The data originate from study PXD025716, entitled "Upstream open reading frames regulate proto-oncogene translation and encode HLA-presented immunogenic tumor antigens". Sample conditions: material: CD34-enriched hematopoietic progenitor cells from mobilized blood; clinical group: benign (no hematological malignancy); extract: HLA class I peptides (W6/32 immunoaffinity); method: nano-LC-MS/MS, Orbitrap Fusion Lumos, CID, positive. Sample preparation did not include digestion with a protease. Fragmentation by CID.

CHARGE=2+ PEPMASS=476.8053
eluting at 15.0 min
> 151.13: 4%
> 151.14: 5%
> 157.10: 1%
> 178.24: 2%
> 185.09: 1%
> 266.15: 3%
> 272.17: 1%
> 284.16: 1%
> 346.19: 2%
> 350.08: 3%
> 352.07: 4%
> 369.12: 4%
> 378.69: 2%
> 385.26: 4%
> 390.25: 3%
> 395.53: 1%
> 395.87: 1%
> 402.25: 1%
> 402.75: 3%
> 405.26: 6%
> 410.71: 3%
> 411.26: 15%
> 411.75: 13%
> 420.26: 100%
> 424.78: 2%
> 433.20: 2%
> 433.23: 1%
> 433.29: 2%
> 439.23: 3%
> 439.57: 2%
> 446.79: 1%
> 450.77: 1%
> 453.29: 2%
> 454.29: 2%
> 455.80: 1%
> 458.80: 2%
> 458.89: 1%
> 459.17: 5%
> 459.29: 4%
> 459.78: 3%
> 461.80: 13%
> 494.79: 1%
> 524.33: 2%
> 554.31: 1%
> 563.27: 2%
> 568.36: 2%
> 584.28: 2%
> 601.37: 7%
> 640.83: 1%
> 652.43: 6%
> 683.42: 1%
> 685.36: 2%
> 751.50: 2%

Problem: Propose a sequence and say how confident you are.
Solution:
  SPVKRPRL: confident

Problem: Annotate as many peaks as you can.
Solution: b7++ = 411.26 | y5-NH3 = 652.43 | y3 = 385.26 | b7-NH3++ = 402.75 | b3-H2O = 266.15 | y4-NH3 = 524.33 | y6-NH3 = 751.50 | b5 = 568.36 | y7-NH3++ = 424.78 | y7++ = 433.29 | b7-H2O++ = 402.25 | b3 = 284.16 | b2 = 185.09 | a2 = 157.10